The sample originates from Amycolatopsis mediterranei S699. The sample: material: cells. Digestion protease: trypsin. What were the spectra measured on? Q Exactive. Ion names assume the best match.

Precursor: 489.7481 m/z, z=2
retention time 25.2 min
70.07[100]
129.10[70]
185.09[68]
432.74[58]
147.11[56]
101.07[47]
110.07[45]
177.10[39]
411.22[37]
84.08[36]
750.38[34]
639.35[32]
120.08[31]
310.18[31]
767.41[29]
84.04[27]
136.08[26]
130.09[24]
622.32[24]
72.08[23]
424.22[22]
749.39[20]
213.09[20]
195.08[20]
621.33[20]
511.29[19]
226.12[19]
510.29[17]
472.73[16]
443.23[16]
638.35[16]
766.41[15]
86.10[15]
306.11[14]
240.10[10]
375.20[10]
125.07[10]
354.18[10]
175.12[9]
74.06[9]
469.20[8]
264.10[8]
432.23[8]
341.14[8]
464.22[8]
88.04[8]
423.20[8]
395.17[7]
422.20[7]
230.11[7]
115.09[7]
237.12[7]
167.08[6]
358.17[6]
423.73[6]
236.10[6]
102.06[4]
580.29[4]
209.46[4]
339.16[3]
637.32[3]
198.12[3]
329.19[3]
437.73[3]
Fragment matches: P immonium = 70.07 | V immonium = 72.08 | T immonium = 74.06 | Q-NH3 immonium = 84.04 | K-NH3 immonium = 84.08 | a1+ = 88.04 | Q immonium = 101.07 | y1-H2O+ = 129.10 | y1-NH3+ = 130.09 | Y immonium = 136.08 | y1+ = 147.11 | a2+ = 185.09 | b2-H2O+ = 195.08 | PQ-CO internal = 198.12 | b2+ = 213.09 | PQ internal = 226.12 | y2+ = 310.18 | b3+ = 341.14 | PQQ internal = 354.18 | y3+ = 411.22 | y7-NH3++ = 423.73 | y7++ = 432.23 | b4+ = 469.20 | y4+ = 510.29 | y5+ = 638.35 | y6-NH3+ = 749.39 | y6+ = 766.41
Suggested sequence: DPQQVTYK
Estimated confidence: almost certain
Theoretical neutral mass: 977.4818 Da
Matched intensity: 57%
Backbone bonds with an ion: 7 of 7
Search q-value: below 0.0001
Protein: Dipeptide/oligopeptide ABC transporter periplasmic protein (RAM_41245, A0A9R0P5V1)
Protein's organism: Amycolatopsis mediterranei
Observed mass: 977.482 Da
Stretches of unproven order: none